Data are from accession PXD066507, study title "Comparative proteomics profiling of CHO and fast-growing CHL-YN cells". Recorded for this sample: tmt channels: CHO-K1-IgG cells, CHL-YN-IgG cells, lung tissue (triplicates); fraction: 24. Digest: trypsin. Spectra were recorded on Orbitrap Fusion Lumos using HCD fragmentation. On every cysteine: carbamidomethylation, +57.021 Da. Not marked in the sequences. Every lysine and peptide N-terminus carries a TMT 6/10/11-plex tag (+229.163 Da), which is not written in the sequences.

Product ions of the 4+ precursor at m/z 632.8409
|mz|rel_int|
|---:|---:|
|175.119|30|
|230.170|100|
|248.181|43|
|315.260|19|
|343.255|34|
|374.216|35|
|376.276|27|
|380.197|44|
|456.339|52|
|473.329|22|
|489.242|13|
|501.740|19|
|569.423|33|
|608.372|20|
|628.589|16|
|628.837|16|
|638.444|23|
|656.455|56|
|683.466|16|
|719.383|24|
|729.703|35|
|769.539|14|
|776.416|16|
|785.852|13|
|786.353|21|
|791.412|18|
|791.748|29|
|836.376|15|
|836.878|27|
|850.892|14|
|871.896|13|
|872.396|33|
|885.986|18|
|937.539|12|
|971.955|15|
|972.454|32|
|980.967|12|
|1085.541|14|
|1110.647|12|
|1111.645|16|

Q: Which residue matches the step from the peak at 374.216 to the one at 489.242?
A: The gap is 115.026, which matches aspartate (D), residue mass 115.027.

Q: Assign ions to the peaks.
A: {"y1": 175.119, "y3": 374.216, "y4": 489.242, "y6^2+": 380.197, "y9^2+": 501.740, "b1": 343.255, "b2": 456.339, "b3": 569.423, "b4": 656.455, "b5": 769.539, "y14-NH3^2+": 785.852, "y15-NH3^2+": 836.376, "y16-NH3^2+": 871.896, "y18-NH3^2+": 971.955, "b4-H2O": 638.444, "a1": 315.260, "p-NH3^4+": 628.589, "intact tag": 230.170, "p-NH3^4+ isotope": 628.837, "y14-NH3^2+ isotope": 786.353, "y15-NH3^2+ isotope": 836.878, "y18-NH3^2+ isotope": 972.454}

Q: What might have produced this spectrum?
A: {"ILISLATGNREEGGENRDQAR": "almost certain, 99%"}

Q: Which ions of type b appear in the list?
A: b1, b2, b3, b4 and b5.

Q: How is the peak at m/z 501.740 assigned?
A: The identity of the m/z 501.740 peak is y9^2+: the last 9 residues (GGENRDQAR), charge 2+.